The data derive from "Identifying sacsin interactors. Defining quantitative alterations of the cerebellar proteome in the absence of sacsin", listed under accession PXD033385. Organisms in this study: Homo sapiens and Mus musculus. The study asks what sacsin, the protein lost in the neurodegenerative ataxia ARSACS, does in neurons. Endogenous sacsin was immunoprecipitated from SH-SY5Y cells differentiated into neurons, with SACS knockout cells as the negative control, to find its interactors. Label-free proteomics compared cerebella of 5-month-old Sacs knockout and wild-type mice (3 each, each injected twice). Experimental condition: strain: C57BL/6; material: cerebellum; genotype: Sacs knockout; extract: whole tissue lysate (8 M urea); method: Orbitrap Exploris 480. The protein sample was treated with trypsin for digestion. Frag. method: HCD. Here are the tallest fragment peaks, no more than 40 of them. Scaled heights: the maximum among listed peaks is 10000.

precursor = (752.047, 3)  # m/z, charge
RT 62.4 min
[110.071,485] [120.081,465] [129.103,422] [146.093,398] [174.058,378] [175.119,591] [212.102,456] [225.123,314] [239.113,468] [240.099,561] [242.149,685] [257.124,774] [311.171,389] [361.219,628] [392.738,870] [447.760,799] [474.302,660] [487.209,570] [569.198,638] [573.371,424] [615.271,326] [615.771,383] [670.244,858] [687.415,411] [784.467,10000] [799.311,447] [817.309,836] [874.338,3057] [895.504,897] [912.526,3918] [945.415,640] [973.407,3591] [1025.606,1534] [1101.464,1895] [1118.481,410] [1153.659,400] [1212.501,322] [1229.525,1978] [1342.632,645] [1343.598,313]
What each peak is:
- 110.071: Imm-H
- 120.081: Imm-F
- 174.058: b1+
- 175.119: y1+
- 212.102: int. PN
- 239.113: int. HT
- 242.149: int. QI
- 257.124: int. QQ
- 311.171: int. PNV
- 361.219: y3+
- 392.738: y7++
- 447.760: y8-H2O++
- 474.302: y4+
- 487.209: b8++
- 569.198: b4+
- 573.371: y5+
- 615.271: b10++
- 615.771: b10++ isotope
- 670.244: b5+
- 687.415: y6+
- 784.467: y7+
- 799.311: b6-H2O+
- 817.309: b6+
- 874.338: b7+
- 895.504: y8-NH3+
- 912.526: y8+
- 945.415: a8+
- 973.407: b8+
- 1025.606: y9+
- 1101.464: b9+
- 1153.659: y10+
- 1212.501: b10-NH3+
- 1229.525: b10+
Top candidate: [+42.0106]-MEEHTFGVQQIQPNVISVR
Certainty: almost certain, 99%
Modifications: acetylation on the N-terminus
Explained intensity: 93%
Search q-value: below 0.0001
Measured neutral mass: 2253.119 Da
Residues the ladder does not order: E2-H4, S17-V18